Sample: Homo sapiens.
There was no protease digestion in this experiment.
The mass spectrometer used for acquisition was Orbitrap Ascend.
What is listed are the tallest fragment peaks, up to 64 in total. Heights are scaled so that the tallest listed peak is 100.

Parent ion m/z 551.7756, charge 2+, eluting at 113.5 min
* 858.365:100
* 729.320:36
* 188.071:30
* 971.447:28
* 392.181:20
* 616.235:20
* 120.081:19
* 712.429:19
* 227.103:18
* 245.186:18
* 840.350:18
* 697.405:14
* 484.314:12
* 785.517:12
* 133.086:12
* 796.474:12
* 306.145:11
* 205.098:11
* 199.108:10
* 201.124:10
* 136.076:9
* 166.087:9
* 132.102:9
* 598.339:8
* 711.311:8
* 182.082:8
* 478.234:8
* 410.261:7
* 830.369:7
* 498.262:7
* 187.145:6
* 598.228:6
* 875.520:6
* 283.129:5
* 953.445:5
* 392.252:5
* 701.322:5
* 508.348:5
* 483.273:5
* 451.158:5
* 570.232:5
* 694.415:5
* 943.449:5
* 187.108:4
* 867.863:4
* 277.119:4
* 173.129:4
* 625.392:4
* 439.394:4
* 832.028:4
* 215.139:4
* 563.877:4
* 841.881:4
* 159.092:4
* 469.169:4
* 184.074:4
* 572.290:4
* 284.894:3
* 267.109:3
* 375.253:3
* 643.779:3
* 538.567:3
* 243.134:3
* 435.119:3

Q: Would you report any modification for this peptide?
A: No, nothing to report.

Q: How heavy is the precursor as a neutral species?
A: Neutral mass = 2 × (m/z − 1.00728) = 1101.537 Da.

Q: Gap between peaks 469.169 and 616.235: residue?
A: The spacing comes out at 147.066. That corresponds to phenylalanine (F), residue mass 147.068.

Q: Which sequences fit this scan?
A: EHSDFLELL
Match confidence: 0.99

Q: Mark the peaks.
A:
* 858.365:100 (b7)
* 729.320:36 (b6)
* 188.071:30 (?)
* 971.447:28 (b8)
* 392.181:20 (?)
* 616.235:20 (b5)
* 120.081:19 (immonium F)
* 712.429:19 (?)
* 227.103:18 (?)
* 245.186:18 (y2)
* 840.350:18 (b7-H2O)
* 697.405:14 (?)
* 484.314:12 (?)
* 785.517:12 (?)
* 133.086:12 (?)
* 796.474:12 (?)
* 306.145:11 (?)
* 205.098:11 (?)
* 199.108:10 (?)
* 201.124:10 (?)
* 136.076:9 (?)
* 166.087:9 (?)
* 132.102:9 (y1)
* 598.339:8 (?)
* 711.311:8 (b6-H2O)
* 182.082:8 (?)
* 478.234:8 (?)
* 410.261:7 (?)
* 830.369:7 (a7)
* 498.262:7 (?)
* 187.145:6 (?)
* 598.228:6 (b5-H2O)
* 875.520:6 (?)
* 283.129:5 (?)
* 953.445:5 (b8-H2O)
* 392.252:5 (?)
* 701.322:5 (a6)
* 508.348:5 (?)
* 483.273:5 (?)
* 451.158:5 (b4-H2O)
* 570.232:5 (?)
* 694.415:5 (?)
* 943.449:5 (a8)
* 187.108:4 (?)
* 867.863:4 (?)
* 277.119:4 (?)
* 173.129:4 (?)
* 625.392:4 (?)
* 439.394:4 (?)
* 832.028:4 (?)
* 215.139:4 (internal-LE-CO)
* 563.877:4 (?)
* 841.881:4 (?)
* 159.092:4 (?)
* 469.169:4 (b4)
* 184.074:4 (?)
* 572.290:4 (?)
* 284.894:3 (?)
* 267.109:3 (b2)
* 375.253:3 (?)
* 643.779:3 (?)
* 538.567:3 (?)
* 243.134:3 (internal-LE)
* 435.119:3 (?)